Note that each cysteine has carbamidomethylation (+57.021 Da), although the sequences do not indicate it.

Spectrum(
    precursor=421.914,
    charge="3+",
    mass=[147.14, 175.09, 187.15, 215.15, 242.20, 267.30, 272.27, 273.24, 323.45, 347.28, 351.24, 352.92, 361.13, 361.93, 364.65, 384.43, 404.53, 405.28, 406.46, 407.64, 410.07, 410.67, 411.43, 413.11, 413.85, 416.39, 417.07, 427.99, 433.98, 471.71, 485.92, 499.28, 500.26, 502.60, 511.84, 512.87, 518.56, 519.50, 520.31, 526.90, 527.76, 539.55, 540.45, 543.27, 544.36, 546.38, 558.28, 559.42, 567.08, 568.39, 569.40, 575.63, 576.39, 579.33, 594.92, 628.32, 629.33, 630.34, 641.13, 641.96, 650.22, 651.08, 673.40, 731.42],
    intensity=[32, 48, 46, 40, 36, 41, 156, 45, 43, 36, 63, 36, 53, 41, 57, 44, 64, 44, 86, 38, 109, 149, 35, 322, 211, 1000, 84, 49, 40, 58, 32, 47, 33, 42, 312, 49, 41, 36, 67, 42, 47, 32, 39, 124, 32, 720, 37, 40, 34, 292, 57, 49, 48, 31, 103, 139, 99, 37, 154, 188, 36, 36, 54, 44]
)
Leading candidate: KGPLHGMPVSIK
Certainty: firm, 99%
Elemental formula: C57H98N16O14S
Calculated mass: 1262.7169 Da
Share of listed intensity explained: 13%
Marked peaks: {"y1": 147.14, "y5^2+": 272.27, "y3": 347.28, "b8^2+": 410.07, "y5": 543.27, "y5 M+1": 544.36, "y11^2+": 568.39, "y7": 731.42}

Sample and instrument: The specimen is from Magallana gigas. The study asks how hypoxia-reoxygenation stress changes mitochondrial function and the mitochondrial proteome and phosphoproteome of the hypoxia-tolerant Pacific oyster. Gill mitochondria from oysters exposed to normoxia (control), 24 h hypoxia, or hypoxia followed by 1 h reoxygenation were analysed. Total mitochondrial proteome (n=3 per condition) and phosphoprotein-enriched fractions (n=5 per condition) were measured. Sample details: material: gill mitochondria; extract: phosphoprotein-enriched mitochondrial proteins. Proteolytic enzyme: trypsin. Low-resolution MS/MS; allow 0.5 m/z on fragment masses.